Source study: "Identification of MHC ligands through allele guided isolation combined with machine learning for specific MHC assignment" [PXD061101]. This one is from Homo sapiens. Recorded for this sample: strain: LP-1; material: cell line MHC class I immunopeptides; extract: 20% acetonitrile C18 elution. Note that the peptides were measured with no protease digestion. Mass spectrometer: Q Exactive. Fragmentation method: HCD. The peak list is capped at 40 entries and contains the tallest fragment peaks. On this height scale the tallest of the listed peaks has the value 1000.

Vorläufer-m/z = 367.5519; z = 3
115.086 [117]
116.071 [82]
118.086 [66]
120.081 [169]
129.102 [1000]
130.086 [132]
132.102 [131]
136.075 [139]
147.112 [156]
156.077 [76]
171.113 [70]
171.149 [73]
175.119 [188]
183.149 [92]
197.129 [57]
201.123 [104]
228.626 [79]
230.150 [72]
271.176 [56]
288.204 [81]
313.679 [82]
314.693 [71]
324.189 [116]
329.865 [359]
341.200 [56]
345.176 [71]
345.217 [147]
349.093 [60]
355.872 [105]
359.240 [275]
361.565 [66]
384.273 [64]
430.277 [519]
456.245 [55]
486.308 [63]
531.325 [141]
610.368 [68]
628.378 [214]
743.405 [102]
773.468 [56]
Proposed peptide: KTKDPTAALR
Chance of being right: 0.99
Close rivals: n/a
Modifications: none; Molecular formula: C47H85N15O15; Calculated monoisotopic mass: 1099.6350 Da; Mass error: -1.0 ppm; Bond coverage: 8 of 9; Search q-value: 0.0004; Residues whose order the peaks leave open: K1-T2
Marked peaks:
171.113 → b3-NH3++
175.119 → y1+
228.626 → b4-NH3++
230.150 → b2+
271.176 → y2-NH3+
288.204 → y2+
314.693 → y6++
345.176 → internal TKD
359.240 → y3+
430.277 → y4+
456.245 → b4-NH3+
531.325 → y5+
610.368 → y6-H2O+
628.378 → y6+
743.405 → y7+